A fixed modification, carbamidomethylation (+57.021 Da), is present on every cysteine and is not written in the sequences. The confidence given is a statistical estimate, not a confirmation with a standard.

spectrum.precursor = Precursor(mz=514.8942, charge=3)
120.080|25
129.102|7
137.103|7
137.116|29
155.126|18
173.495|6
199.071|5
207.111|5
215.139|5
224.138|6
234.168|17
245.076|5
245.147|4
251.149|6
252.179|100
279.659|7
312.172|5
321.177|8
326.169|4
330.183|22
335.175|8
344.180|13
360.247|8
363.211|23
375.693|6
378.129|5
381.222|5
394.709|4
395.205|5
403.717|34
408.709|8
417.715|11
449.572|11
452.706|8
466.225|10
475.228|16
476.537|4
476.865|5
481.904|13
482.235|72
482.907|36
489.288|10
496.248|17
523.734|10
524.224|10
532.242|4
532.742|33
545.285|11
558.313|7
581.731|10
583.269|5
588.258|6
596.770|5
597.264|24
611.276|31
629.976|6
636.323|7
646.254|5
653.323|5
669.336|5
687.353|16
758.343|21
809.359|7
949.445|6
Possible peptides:
1. GR[Label:13C(6)15N(4)]K[Label:13C(6)15N(2)]ES[Phospho]EFDDEPK[Label:13C(6)15N(2)] 99%
PTMs: a heavy SILAC label on R2, a heavy SILAC label on K3, phosphorylation on S5 and a heavy SILAC label on K12; Theoretical neutral mass: 1541.6609 Da; Intensity explained: 64%; Backbone bonds with an ion: 9 of 11; Protein match: Thyroid hormone receptor-associated protein 3 (THRAP3, Q9Y2W1); Species: Homo sapiens; Observed mass: 1541.661 Da
What each peak is: 155.13 -> y1, 252.18 -> y2, 381.22 -> y3, 496.25 -> y4, 611.28 -> y5, 758.34 -> y6, 224.14 -> b2, 360.25 -> b3, 489.29 -> b4, 245.15 -> b4^2, 581.73 -> b9^2, 646.25 -> b10^2, 137.12 -> y1-H2O, 234.17 -> y2-H2O, 363.21 -> y3-H2O, 207.11 -> b2-NH3, 558.31 -> b5-H3PO4, 279.66 -> b5-H3PO4^2, 687.35 -> b6-H3PO4, 344.18 -> b6-H3PO4^2, 417.72 -> b7-H3PO4^2, 949.45 -> b8-H3PO4, 475.23 -> b8-H3PO4^2, 532.74 -> b9-H3PO4^2, 597.26 -> b10-H3PO4^2, 482.24 -> p-H3PO4^3, 245.08 -> int(DE), 378.13 -> int(FDD), 120.08 -> immonium F

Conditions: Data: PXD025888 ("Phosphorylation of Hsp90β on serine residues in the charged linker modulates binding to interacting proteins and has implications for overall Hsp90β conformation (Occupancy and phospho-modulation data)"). Sample origin: Homo sapiens. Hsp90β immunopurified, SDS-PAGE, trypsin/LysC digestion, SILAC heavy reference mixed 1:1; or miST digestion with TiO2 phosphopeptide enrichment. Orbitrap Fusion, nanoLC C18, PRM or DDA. Source instrument: Orbitrap Fusion.